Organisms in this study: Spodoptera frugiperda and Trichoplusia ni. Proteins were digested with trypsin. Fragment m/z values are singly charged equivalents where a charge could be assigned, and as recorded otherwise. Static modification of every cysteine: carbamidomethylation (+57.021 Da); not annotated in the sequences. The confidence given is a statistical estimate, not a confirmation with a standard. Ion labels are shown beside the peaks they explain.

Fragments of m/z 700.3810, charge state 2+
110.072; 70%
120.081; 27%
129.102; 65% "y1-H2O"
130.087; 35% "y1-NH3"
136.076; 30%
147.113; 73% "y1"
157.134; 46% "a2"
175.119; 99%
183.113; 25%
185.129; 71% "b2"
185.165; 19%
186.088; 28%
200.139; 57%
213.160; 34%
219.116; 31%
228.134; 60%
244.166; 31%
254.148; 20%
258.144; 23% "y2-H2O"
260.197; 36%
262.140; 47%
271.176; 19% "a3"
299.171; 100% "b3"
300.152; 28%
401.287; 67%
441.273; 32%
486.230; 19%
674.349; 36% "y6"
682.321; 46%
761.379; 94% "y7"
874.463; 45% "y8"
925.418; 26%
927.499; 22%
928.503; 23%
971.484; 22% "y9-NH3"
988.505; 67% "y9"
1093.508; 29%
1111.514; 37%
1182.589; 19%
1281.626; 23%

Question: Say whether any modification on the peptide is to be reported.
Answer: No, nothing to report.

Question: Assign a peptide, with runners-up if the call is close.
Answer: IANLNLSGNNIEK - 0.99

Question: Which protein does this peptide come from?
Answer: SFRICE_008314 (SFRICE_008314, A0A2H1WAL2, Spodoptera frugiperda), residues 334 to 346 (not unique: other genes encoding it, 2).

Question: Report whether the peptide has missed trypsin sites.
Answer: Zero.

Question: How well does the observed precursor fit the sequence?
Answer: Against the calculated m/z of 700.3806, the error is +0.5 ppm.

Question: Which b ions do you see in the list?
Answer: b2 and b3.